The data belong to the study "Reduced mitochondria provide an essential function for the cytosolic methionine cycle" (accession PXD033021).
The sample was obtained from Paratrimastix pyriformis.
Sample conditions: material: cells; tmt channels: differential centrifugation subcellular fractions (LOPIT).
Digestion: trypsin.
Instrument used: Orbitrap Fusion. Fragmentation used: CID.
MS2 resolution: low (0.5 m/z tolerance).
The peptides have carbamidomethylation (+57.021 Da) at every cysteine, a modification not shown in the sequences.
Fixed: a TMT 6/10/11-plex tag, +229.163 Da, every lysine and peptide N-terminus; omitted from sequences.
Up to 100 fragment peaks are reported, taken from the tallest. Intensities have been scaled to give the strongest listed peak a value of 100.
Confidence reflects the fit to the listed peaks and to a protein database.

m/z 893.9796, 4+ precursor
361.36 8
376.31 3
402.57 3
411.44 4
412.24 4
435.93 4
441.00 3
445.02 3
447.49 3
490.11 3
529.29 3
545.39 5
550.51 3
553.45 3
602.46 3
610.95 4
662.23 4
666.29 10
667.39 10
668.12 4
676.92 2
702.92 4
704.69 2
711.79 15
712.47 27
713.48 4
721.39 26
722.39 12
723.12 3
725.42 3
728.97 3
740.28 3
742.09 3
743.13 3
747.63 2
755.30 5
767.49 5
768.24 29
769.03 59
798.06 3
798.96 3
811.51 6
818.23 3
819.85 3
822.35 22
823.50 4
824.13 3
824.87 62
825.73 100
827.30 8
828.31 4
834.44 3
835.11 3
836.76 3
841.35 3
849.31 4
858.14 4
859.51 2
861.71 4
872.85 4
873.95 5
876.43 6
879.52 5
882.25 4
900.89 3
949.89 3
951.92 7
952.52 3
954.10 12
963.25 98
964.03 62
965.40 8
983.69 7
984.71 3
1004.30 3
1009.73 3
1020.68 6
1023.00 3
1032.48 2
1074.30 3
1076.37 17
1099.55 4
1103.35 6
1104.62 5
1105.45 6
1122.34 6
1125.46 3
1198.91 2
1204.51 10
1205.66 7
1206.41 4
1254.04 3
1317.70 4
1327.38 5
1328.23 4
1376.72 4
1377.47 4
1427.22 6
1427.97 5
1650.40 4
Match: LNHFEIPASLALLPCPFPEEFVTPTM(+15.99)K [90%]
Modified residues: oxidation on M26 | Precursor error: +0.8 ppm | Share of listed intensity explained: 33% | Cleavages seen: 6 of 26 | Species: Paratrimastix pyriformis | Observed mass: 3571.889 Da
Ion assignments: 361.36 -> y4^2+, 376.31 -> y1, 711.79 -> b11^2+, 721.39 -> y4, 722.39 -> y4 isotope, 768.24 -> b12^2+, 822.35 -> y5, 823.50 -> y5 isotope, 824.87 -> b13^2+, 963.25 -> y14^2+, 1076.37 -> y16^2+